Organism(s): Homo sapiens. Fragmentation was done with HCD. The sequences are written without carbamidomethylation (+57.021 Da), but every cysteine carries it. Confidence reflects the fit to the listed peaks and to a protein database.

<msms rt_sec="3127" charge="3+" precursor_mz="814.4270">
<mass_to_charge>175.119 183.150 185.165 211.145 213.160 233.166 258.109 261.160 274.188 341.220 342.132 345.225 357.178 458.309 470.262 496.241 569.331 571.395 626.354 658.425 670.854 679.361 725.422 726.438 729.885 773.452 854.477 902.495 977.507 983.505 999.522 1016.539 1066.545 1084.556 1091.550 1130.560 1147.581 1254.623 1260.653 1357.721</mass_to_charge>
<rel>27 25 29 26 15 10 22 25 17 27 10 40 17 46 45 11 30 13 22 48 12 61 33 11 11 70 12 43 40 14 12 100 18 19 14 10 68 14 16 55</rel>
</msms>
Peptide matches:
1) VIQEVGVEETPLMNEDSILAVR - 0.99
Modified residues: none
Precursor error: +3.0 ppm
Share of listed intensity explained: 91%
Bond coverage: 19 of 21
Observed mass: 2440.259 Da
Residues the ladder does not order: V1-I2
Fragment annotation: 175.119 y1 | 274.188 y2 | 345.225 y3 | 458.309 y4 | 571.395 y5 | 658.425 y6 | 773.452 y7 | 902.495 y8 | 1016.539 y9 | 1147.581 y10 | 1260.653 y11 | 1357.721 y12 | 679.361 y12^2 | 729.885 y13^2 | 213.160 b2 | 341.220 b3 | 470.262 b4 | 569.331 b5 | 626.354 b6 | 725.422 b7 | 983.505 b9 | 1084.556 b10 | 999.522 y9-NH3 | 1130.560 y10-NH3 | 670.854 y12-NH3^2 | 977.507 y18-H2O^2 | 1066.545 b10-H2O | 185.165 a2 | 183.150 int(PL-CO) | 211.145 int(PL) | 258.109 int(QE) | 357.178 int(QEV)